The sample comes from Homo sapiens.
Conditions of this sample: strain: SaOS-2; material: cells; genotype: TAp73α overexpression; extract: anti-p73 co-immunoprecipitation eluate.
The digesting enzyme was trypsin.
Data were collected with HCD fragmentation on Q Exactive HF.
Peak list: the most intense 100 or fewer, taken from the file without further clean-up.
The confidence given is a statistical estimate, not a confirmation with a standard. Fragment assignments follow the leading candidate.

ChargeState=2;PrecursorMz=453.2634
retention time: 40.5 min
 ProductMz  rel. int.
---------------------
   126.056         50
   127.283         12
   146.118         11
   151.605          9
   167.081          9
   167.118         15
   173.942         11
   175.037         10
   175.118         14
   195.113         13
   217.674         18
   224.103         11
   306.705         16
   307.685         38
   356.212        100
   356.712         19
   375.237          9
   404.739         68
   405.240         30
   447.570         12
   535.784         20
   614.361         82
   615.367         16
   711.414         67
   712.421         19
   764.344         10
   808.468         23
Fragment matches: 175.12: y1+ +R | 614.36: y6+ | 307.69: y6++ | 711.41: y7+ +P | 356.21: y7++ | 808.47: y8+ +P | 404.74: y8++ | 195.11: b2+ +PP | 167.12: a2+ | 356.71: y7++ 13C | 405.24: y8++ 13C | 615.37: y6+ 13C | 712.42: y7+ 13C
Interpretation: PPPPGTAIR
Probability: 99%
Modified residues: none
Molecular formula: C41H68N12O11
Calculated mass: 904.5131 Da
Protein match: Tumor protein p73 (TP73, O15350)
Protein positions: 168-176
Order not shown by the fragments: P4-I8